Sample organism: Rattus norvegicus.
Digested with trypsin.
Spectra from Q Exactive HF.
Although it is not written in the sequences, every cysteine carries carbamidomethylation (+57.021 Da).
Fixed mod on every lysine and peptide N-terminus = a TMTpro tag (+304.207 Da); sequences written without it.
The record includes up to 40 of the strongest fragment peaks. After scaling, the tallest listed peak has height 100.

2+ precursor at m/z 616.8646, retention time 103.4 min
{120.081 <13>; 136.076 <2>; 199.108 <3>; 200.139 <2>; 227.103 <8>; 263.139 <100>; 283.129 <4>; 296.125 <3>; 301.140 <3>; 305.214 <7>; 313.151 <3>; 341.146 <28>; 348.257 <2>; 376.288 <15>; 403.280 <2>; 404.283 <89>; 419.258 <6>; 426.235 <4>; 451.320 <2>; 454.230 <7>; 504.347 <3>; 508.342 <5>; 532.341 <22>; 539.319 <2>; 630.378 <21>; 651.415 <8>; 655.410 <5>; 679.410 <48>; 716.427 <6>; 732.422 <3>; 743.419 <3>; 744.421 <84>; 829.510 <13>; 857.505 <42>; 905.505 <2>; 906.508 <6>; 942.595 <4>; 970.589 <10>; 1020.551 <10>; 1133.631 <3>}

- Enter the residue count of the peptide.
  Residue count: 8.

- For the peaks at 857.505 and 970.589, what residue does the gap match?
  Spacing 113.084 -> leucine or isoleucine (L/I), residue mass 113.084.

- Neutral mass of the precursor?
  The value is 1231.715 Da, the product of (m/z − 1.00728) and 2.

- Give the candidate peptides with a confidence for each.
  VPENLLPF
Probability: 95%
Lower-ranked matches: none in contention

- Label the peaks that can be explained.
  F immonium (120.081), internal PE-28 (199.108), internal PE (227.103), y2 (263.139), intact tag (305.214), internal PEN (341.146), a1 (376.288), b1 (404.283), internal PENL (454.230), b3 (630.378), a4 (716.427), b4 (744.421), a5 (829.510), b5 (857.505), a6 (942.595), b6 (970.589)